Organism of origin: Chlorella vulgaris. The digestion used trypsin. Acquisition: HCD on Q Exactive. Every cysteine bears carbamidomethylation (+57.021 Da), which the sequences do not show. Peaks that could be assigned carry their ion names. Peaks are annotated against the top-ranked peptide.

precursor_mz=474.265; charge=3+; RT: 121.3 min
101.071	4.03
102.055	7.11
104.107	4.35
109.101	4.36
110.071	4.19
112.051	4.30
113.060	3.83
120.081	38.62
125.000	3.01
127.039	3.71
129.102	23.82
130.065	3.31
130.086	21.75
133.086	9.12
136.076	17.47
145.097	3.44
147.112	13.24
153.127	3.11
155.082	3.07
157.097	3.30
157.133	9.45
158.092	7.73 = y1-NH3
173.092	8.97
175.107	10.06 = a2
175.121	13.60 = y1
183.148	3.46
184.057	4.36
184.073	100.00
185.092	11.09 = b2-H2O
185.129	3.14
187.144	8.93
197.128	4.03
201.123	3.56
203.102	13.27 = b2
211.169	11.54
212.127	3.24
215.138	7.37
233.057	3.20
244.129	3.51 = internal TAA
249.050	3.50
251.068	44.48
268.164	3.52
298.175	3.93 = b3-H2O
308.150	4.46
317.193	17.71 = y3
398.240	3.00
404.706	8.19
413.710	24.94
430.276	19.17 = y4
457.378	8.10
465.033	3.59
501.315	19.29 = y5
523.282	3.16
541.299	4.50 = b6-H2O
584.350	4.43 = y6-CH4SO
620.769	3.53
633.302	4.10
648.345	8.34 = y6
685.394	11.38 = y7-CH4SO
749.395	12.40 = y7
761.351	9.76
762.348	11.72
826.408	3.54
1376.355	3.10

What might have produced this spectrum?
- TTLTAAITM(ox)ALAAR (0.99)

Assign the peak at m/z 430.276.
For m/z 430.276, the assignment is y4: the last 4 residues (LAAR), charge 1+.

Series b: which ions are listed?
b2.

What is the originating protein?
Elongation factor Tu, chloroplastic (tufA, P56292), residues 26 to 39.